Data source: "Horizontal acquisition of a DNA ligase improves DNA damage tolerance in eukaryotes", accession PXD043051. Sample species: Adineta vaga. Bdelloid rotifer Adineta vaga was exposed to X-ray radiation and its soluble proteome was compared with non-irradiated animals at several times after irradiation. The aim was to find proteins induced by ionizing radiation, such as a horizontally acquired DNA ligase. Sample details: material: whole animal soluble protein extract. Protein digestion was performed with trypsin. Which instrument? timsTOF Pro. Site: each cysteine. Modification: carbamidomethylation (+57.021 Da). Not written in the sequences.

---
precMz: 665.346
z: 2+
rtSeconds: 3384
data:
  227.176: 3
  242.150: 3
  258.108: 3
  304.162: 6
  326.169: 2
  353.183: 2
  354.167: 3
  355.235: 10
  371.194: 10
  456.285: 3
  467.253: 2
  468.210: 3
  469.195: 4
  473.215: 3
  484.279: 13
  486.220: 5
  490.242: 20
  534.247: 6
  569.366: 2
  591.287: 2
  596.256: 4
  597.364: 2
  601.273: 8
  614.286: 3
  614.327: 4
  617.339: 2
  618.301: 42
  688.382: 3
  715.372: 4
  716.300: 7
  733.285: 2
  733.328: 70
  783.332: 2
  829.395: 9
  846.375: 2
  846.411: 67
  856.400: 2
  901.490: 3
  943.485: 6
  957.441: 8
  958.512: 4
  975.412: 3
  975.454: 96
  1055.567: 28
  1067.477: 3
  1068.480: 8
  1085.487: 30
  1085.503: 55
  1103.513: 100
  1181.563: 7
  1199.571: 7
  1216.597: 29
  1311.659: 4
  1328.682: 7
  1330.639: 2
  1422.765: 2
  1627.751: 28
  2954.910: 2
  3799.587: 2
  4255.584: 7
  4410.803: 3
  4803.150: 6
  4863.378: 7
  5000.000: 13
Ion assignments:
227.176,b2
242.150,internal LQ
258.108,internal QE
304.162,y2
353.183,internal LQE-H2O
355.235,b3
371.194,internal LQE
456.285,a4
467.253,b4-NH3
473.215,y3-NH3
484.279,b4
486.220,internal QELD
490.242,y3
569.366,a5
597.364,b5
601.273,y4-NH3
618.301,y4
716.300,y5-NH3
733.328,y5
846.411,y6
957.441,y7-H2O
975.454,y7
1085.503,y8-H2O
1103.513,y8
1199.571,y9-NH3
1216.597,y9
Suggested sequence: ILQELDQWER, probability 99%
Modifications: none
Formula: C59H92N16O19
Bonds covered: 8 of 9
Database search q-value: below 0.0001
Measured neutral mass: 1328.677 Da
Order not fixed by the main ion series: E9-R10